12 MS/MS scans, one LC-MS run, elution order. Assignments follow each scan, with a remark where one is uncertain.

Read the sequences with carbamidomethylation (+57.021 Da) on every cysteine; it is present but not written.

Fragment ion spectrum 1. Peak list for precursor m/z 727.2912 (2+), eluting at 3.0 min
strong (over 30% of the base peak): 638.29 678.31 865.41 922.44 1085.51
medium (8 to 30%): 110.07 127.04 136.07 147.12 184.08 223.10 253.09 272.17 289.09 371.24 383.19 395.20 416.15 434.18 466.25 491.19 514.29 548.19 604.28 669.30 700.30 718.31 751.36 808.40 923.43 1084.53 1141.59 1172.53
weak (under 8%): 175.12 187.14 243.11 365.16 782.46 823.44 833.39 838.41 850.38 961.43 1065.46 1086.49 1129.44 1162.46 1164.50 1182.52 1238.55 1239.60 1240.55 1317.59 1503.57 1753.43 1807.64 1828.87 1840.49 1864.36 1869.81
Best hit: S[+79.9663]GGSYGGGLGDAYGR, probability 98%
Cleavages seen: 10 of 14 | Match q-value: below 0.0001 | Residues the ladder does not order: S1-G3, G10-D11, Y13-G14
Matched peaks: 922.44 (y10); 638.29 (y6); 678.31 (precursor-H3PO4²⁺); 1085.51 (y11); 865.41 (y9); 1172.53 (y12); 751.36 (y7); 466.25 (y4); 808.40 (y8); 491.19 (b6-H3PO4); 395.20 (y3); 718.31 (b9-H3PO4); 175.12 (y1)

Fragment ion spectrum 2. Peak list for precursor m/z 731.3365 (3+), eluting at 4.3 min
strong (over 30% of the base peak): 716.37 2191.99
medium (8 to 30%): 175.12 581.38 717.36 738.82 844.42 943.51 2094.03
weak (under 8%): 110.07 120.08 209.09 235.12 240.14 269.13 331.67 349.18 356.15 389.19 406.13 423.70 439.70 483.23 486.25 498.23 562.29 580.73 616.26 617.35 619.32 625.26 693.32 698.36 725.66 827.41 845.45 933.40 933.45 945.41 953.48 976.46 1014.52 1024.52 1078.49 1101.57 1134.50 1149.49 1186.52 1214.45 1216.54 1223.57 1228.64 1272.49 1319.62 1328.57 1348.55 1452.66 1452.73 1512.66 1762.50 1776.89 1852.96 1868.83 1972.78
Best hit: DFSRRDS[+79.9663]FSAVQPGNVSSR, probability 85%; or DFS[+79.9663]RRDSFSAVQPGNVSSR, probability 15%
Cleavages seen: 10 of 18 | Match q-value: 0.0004 | Residues the ladder does not order: D1-R5, S7-F8, N15-S18
Matched peaks, assuming the first: 2191.99 (precursor); 716.37 (y7); 844.42 (y8); 738.82 (b12²⁺); 943.51 (y9); 175.12 (y1); 580.73 (b9-H2O²⁺); 827.41 (y8-NH3); 120.08 (imm(F)); 619.32 (y6); 625.26 (b10²⁺); 698.36 (y7-H2O); 1101.57 (y11); 389.19 (b6²⁺); 423.70 (b7-H3PO4²⁺); 562.29 (y5); 331.67 (b5²⁺); 1014.52 (y10); 725.66 (precursor-NH3³⁺); 1348.55 (b11); 1512.66 (y14-H2O)

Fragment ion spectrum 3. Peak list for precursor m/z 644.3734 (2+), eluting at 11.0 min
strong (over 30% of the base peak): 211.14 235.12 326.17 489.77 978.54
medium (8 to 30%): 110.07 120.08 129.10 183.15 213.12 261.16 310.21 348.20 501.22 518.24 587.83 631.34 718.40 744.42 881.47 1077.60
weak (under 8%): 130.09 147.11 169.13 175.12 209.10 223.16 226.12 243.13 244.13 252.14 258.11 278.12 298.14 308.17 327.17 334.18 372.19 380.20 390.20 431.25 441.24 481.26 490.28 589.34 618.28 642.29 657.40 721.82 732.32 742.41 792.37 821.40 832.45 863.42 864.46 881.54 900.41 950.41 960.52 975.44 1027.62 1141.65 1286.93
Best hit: LPVPHIIQENK, probability 99%
Cleavages seen: 9 of 10 | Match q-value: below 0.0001 | Residues the ladder does not order: I7-Q8
Matched peaks: 978.54 (y8); 235.12 (internal PH); 489.77 (y8²⁺); 211.14 (b2); 631.34 (y5); 744.42 (y6); 129.10 (y1-H2O); 348.20 (internal PHI); 183.15 (a2); 310.21 (b3); 1077.60 (y9); 501.22 (y4-NH3); 587.83 (y10²⁺); 110.07 (imm(H)); 261.16 (y2); 881.47 (y7); 589.34 (internal PHIIQ); 390.20 (y3); 441.24 (y7²⁺); 372.19 (y3-H2O); 244.13 (y2-NH3); 960.52 (y8-H2O); 1141.65 (b10); 657.40 (b6); 258.11 (internal QE); 864.46 (y7-NH3); 481.26 (y8-NH3²⁺); 130.09 (y1-NH3); 147.11 (y1)

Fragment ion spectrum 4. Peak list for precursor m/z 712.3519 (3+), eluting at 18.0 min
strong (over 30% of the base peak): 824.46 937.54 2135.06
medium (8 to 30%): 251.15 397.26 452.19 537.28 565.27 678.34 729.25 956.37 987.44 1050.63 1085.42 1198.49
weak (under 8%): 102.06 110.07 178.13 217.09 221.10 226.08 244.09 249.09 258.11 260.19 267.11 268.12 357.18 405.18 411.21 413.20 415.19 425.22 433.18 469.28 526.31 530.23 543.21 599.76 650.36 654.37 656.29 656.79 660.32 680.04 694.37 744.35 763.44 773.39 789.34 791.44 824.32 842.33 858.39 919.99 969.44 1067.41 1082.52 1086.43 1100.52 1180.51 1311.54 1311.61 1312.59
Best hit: TPS[+79.9663]FSELNEILLGQEHLK, probability 45%; or T[+79.9663]PSFSELNEILLGQEHLK, probability 40%; or TPSFS[+79.9663]ELNEILLGQEHLK, probability 10%
Matched peaks, assuming the first: 937.54 (y8); 824.46 (y7); 1085.42 (b9); 397.26 (y3); 1198.49 (b10); 956.37 (b8); 729.25 (b6); 987.44 (b9-H3PO4); 1050.63 (y9); 251.15 (internal HL); 452.19 (internal GQEH); 858.39 (b8-H3PO4); 744.35 (b7-H3PO4); 1100.52 (b10-H3PO4); 415.19 (b4-H3PO4); 824.32 (b7-H2O); 842.33 (b7); 526.31 (y4); 267.11 (internal EH); 654.37 (y5); 469.28 (y8²⁺); 1311.61 (b11); 110.07 (imm(H)); 244.09 (internal NE); 1180.51 (b10-H2O); 1067.41 (b9-H2O); 919.99 (y16-H3PO4²⁺); 226.08 (internal NE-H2O); 258.11 (internal QE); 260.19 (y2)

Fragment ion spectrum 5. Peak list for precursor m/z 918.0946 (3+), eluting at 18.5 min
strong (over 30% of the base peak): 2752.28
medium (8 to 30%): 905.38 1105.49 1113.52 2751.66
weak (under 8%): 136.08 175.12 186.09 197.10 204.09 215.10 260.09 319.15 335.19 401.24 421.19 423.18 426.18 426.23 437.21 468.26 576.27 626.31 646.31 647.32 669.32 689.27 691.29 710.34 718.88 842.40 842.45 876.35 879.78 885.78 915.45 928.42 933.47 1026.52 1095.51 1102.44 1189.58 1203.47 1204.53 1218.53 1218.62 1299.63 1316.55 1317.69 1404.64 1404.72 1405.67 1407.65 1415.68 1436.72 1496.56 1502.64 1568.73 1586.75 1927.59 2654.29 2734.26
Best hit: RVPDSSVTPSSHSVLTVDVDS[+79.9663]GDTSK, probability 85%
Cleavages seen: 9 of 25 | Residues the ladder does not order: R1-D4, S5-T8, P9-S10, S11-H12, V17-D23, T24-K26
Matched peaks: 1105.49 (y11-H3PO4); 905.38 (y9-H3PO4); 669.32 (b13²⁺); 576.27 (y6-H3PO4); 335.19 (y3); 1316.55 (y12); 842.45 (b8); 710.34 (b14-NH3²⁺); 468.26 (b4); 691.29 (y7-H3PO4); 1026.52 (b10); 1203.47 (y11); 401.24 (internal SVLT); 1102.44 (y10); 1436.72 (b14); 1502.64 (y14)

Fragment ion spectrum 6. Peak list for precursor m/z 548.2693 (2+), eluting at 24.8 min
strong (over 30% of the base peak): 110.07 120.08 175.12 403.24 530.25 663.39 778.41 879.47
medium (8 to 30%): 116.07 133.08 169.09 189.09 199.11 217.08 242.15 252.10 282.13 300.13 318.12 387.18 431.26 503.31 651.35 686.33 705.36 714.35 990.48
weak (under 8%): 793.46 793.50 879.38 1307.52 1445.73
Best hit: DTTDLFVER, probability 99%
Cleavages seen: 5 of 8 | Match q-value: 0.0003 | Residues the ladder does not order: D1-T2, L5-F6, V7-E8
Matched peaks: 778.41 (y6); 879.47 (y7); 663.39 (y5); 120.08 (imm(F)); 175.12 (y1); 403.24 (y3); 217.08 (b2); 189.09 (a2)

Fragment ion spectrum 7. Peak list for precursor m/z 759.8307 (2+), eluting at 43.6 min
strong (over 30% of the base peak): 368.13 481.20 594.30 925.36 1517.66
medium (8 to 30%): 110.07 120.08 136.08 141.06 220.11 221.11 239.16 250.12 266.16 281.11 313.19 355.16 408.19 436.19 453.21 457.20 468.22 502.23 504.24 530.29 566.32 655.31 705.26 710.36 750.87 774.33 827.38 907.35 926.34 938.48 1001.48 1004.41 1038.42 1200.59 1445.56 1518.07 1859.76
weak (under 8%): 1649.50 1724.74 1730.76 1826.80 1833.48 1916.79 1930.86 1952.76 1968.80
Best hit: M[+15.9949]GYLIPNS[+79.9663]PTQTT, probability 75%; or M[+15.9949]GYLIPNSPT[+79.9663]QTT, probability 10%
Matched peaks, assuming the first: 925.36 (y8); 594.30 (b5); 368.13 (b3); 481.20 (b4); 136.08 (imm(Y)); 827.38 (y8-H3PO4); 530.29 (b5-CH4SO); 907.35 (y8-H2O); 705.26 (internal PNS[+79.9663]PTQ); 221.11 (y2); 1200.59 (b11-H3PO4)

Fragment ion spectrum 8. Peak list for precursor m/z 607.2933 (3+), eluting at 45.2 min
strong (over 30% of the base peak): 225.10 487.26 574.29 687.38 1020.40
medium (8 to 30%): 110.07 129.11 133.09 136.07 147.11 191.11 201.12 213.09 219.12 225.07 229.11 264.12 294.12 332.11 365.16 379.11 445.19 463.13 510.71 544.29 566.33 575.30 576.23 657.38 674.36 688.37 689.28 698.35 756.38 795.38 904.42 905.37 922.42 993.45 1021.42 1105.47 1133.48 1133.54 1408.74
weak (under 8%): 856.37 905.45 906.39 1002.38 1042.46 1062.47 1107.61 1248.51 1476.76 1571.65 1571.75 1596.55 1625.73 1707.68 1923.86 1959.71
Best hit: SHS[+79.9663]AILTDDIISPSAGR, probability 85%; or SHSAILT[+79.9663]DDIISPSAGR, probability 10%
Cleavages seen: 8 of 16 | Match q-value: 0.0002 | Residues the ladder does not order: S1-H2, S3-A4, L6-D8, P13-R17
Matched peaks, assuming the first: 574.29 (y6); 487.26 (y5); 687.38 (y7); 1020.40 (b9); 225.10 (b2); 922.42 (b9-H3PO4); 1133.48 (b10); 110.07 (imm(H)); 365.16 (b4-H3PO4); 576.23 (b5); 294.12 (b3-H3PO4); 510.71 (b9²⁺); 463.13 (b4); 905.37 (b8); 332.11 (internal TDD); 1002.38 (b9-H2O)

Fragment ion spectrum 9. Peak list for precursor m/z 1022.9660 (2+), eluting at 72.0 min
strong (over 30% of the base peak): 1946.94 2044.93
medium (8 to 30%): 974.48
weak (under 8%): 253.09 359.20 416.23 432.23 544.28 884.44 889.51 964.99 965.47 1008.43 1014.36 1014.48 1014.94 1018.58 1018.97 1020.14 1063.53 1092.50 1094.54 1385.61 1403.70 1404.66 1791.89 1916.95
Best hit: GFNLFDVNRPS[+79.9663]SSGAGPSR, probability 30%; or GFNLFDVNRPSSS[+79.9663]GAGPSR, probability 30%; or GFNLFDVNRPSS[+79.9663]SGAGPSR, probability 25%
Matched peaks, assuming the first: 2044.93 (precursor); 544.28 (y6); 416.23 (y4); 1403.70 (b13-H3PO4); 432.23 (b4); 1063.53 (b9); 359.20 (y3)

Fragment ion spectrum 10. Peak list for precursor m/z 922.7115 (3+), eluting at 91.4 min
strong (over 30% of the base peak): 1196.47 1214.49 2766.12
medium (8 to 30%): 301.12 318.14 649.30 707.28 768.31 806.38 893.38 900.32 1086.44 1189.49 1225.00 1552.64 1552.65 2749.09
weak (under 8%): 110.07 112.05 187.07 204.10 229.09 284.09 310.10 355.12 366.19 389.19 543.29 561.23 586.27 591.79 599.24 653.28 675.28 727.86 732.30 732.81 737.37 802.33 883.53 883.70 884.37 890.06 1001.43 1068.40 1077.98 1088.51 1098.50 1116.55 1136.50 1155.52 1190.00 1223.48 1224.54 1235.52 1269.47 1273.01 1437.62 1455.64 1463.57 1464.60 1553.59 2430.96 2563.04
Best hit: EQSY[+79.9663]SRSPAQPPQREES[+79.9663]PYANNA, probability 70%; or EQS[+79.9663]YSRSPAQPPQREES[+79.9663]PYANNA, probability 10%; or EQSYSRS[+79.9663]PAQPPQREES[+79.9663]PYANNA, probability 5%
Matched peaks, assuming the first: 2766.12 (precursor); 1196.47 (b10-H2O); 1214.49 (b10); 1552.64 (y13); 649.30 (y6); 301.12 (y3-NH3); 1086.44 (b9); 318.14 (y3); 768.31 (y13-NH3²⁺); 900.32 (b7-H2O); 1189.49 (b19²⁺); 1225.00 (b20²⁺); 229.09 (internal NN); 890.06 (precursor-H3PO4³⁺); 389.19 (y4); 1068.40 (b9-H2O); 1273.01 (b21-H2O²⁺); 2563.04 (b21); 599.24 (b10-NH3²⁺); 2430.96 (b20-H2O)

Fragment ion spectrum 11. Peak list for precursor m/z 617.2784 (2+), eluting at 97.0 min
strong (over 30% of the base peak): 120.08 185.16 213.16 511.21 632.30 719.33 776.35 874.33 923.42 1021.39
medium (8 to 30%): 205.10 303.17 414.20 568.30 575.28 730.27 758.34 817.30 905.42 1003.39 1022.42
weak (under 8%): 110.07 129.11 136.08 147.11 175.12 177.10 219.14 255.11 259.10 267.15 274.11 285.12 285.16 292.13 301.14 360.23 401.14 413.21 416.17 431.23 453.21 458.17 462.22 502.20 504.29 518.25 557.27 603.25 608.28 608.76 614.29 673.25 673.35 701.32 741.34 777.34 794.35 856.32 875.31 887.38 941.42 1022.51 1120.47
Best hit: LVFGSGGSQSS[+79.9663]K, probability 70%; or LVFGSGGSQS[+79.9663]SK, probability 30%
Matched peaks, assuming the first: 1021.39 (y10); 923.42 (y10-H3PO4); 185.16 (a2); 776.35 (y9-H3PO4); 874.33 (y9); 632.30 (y7-H3PO4); 719.33 (y8-H3PO4); 213.16 (b2); 120.08 (imm(F)); 511.21 (y10²⁺); 730.27 (y7); 817.30 (y8); 1003.39 (y10-H2O); 575.28 (y6-H3PO4); 568.30 (precursor-H3PO4²⁺); 205.10 (internal FG); 303.17 (y3-H3PO4); 673.25 (y6); 504.29 (b5); 608.28 (precursor-H2O²⁺); 360.23 (b3); 292.13 (internal FGS); 518.25 (y5-H3PO4); 856.32 (y9-H2O); 502.20 (y10-H2O²⁺); 1022.51 (y11-H3PO4); 462.22 (y10-H3PO4²⁺); 401.14 (y3); 147.11 (y1); 259.10 (internal GSGG); 608.76 (precursor-NH3²⁺); 431.23 (y4-H3PO4); 1120.47 (y11)

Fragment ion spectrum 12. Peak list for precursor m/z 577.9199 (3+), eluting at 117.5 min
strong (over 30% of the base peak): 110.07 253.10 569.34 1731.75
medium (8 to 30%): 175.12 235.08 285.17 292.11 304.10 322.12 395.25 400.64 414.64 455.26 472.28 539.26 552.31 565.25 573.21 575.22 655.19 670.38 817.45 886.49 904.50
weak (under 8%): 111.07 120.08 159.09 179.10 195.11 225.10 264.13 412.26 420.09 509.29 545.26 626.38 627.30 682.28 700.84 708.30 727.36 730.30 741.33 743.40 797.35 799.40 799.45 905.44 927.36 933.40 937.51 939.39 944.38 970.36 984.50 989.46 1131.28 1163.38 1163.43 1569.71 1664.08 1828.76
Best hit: HDS[+79.9663]PSSHSFTPPSIR, probability 95%
Cleavages seen: 8 of 14 | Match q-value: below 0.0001 | Residues the ladder does not order: H1-D2, P4-H7, P12-I14
Matched peaks: 1731.75 (precursor); 110.07 (imm(H)); 569.34 (y5); 253.10 (b2); 670.38 (y6); 904.50 (y8); 817.45 (y7); 322.12 (b3-H3PO4); 235.08 (b2-H2O); 175.12 (y1); 552.31 (y5-NH3); 285.17 (y5²⁺); 472.28 (y4); 455.26 (y4-NH3); 414.64 (b7²⁺); 886.49 (y8-H2O); 573.21 (b10-H2O²⁺); 545.26 (precursor-H3PO4³⁺); 120.08 (imm(F)); 420.09 (b3); 730.30 (b7-H3PO4); 799.45 (y7-H2O); 1163.43 (b10)

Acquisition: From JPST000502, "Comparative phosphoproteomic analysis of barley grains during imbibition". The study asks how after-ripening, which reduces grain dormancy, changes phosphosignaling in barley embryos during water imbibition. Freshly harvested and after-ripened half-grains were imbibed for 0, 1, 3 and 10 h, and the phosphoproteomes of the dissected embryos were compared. Sample details: organism: Hordeum vulgare; strain: Golden Promise; material: embryo; extract: phosphopeptide enrichment (HAMMOC, titania). The proteins underwent trypsin digestion. Mass spectrometer used: TripleTOF 5600.